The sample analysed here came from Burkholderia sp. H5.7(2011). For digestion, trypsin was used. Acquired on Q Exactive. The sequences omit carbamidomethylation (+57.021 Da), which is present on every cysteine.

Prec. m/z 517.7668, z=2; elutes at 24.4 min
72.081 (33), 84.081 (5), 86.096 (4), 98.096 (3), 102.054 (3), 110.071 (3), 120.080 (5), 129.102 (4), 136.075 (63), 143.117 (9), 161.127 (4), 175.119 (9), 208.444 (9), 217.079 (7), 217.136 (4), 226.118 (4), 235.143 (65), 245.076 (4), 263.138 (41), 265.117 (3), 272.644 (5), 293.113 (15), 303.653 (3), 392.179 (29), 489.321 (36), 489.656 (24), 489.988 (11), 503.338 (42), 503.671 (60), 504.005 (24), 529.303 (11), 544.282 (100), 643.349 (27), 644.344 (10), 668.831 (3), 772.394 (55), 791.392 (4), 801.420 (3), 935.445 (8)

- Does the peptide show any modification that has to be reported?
  No reportable modification.

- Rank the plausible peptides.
  VYEVPQGSR (confident)

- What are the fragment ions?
  y1 = 175.119, y5 = 544.282, y5^2 = 272.644, y6 = 643.349, y7 = 772.394, y8 = 935.445, b2 = 263.138, b3 = 392.179, a2 = 235.143, int(PQ) = 226.118, int(YE-28) = 265.117, int(YE) = 293.113, immonium V = 72.081, immonium E = 102.054, immonium Y = 136.075